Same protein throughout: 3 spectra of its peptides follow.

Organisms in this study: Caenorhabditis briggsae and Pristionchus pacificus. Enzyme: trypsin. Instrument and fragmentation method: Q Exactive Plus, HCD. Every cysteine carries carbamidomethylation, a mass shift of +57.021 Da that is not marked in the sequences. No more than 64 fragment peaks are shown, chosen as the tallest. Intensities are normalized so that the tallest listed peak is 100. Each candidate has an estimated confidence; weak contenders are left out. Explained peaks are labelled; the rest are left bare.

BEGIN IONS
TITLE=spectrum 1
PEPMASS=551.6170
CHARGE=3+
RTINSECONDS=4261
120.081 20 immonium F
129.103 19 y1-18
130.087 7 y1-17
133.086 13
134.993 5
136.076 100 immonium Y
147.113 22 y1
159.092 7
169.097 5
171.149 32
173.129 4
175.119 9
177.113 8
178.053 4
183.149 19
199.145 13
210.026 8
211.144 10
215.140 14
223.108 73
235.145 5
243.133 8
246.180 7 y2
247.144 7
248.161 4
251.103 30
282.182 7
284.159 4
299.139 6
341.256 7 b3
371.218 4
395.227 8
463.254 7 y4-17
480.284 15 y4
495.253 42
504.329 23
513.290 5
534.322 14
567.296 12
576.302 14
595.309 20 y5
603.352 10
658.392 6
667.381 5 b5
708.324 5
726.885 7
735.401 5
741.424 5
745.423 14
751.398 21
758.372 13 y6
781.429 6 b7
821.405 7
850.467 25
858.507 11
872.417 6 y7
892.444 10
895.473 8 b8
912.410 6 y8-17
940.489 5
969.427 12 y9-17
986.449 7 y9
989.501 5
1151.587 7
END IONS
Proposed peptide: KLVYYGGNYDSFVK (99%)

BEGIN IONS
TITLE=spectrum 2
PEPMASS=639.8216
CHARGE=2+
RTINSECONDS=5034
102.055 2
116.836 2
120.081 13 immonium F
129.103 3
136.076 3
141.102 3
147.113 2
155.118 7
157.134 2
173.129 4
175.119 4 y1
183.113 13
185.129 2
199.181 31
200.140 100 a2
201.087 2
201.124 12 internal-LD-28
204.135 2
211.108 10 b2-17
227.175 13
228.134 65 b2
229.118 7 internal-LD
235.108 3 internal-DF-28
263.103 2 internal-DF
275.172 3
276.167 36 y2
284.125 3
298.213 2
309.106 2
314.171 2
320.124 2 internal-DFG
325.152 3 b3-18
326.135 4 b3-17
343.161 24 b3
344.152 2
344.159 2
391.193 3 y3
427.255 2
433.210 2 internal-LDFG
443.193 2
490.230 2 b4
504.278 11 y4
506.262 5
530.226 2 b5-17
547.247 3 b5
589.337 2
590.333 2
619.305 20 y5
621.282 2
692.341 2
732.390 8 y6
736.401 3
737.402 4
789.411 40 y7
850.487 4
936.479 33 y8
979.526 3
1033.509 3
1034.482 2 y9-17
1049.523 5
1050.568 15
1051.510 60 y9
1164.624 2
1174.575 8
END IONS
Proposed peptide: NLDFGIDLDTR (99%)
Probable second peptide in the scan: IIAELFNTVAGK [z=2] - y1 (147.113) | y2 (204.135) | b2 (227.175) | y3 (275.172) | b3 (298.213) | b4 (427.255) | y7 (736.401)

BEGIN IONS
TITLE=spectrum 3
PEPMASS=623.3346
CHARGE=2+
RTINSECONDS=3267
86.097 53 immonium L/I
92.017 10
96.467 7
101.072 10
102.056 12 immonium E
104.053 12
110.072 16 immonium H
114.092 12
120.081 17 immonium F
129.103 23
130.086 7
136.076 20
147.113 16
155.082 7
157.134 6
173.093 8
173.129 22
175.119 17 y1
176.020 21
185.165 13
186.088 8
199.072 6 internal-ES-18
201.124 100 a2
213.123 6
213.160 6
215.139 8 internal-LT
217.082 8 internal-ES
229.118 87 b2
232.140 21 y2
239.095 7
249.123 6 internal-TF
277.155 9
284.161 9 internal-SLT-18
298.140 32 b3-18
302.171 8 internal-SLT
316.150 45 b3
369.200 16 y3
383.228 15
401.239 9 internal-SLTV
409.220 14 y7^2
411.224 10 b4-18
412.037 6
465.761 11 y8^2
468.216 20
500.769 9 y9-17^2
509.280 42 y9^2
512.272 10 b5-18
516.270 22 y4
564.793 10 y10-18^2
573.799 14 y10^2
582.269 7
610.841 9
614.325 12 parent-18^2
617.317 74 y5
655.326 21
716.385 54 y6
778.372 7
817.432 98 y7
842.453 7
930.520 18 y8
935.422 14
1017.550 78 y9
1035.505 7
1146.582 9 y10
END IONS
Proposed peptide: VESLTVTFHGR (99%)

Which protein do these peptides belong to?
Abcf-2 (WBGene00278445, A0A2A6BW43, Pristionchus pacificus).

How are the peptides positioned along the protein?
VESLTVTFHGR (94-104), KLVYYGGNYDSFVK (291-304), NLDFGIDLDTR (404-414).

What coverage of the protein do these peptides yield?
36 of 900 residues covered (4%).